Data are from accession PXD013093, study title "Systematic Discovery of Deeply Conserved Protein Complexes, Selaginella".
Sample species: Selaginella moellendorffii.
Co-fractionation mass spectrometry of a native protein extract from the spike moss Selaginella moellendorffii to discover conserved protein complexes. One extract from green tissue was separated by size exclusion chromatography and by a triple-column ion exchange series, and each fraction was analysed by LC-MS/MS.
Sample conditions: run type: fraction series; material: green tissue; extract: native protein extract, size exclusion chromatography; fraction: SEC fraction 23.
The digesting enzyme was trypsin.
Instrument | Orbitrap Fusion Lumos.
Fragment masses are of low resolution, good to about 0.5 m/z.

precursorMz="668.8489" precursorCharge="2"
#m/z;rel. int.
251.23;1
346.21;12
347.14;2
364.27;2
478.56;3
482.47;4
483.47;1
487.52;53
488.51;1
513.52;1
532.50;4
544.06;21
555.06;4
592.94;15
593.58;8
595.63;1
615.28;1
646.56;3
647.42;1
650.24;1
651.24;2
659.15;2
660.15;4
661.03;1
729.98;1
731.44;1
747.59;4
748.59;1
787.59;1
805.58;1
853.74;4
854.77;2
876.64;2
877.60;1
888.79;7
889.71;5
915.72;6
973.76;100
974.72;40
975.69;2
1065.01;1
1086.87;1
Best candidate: YSIPETNPFLR - very strong, 99%
Elemental formula: C62H93N15O18
Theoretical neutral mass: 1335.6823 Da
Precursor error: +0.7 ppm
Explained intensity: 76%
Bonds covered: 6 of 10
Neutral mass: 1335.683 Da
Order not fixed by the main ion series: Y1-S2, P8-R11
Assigned peaks: {"y8": 973.76, "y8 2+": 487.52, "y8 isotope": 974.72, "y9 2+": 544.06, "b3-H2O": 346.21, "y4": 532.50, "y6": 747.59, "precursor-H2O 2+": 660.15, "y8-H2O 2+": 478.56, "y5": 646.56, "y7": 876.64, "y5 isotope": 647.42, "y6 isotope": 748.59, "y7 isotope": 877.60}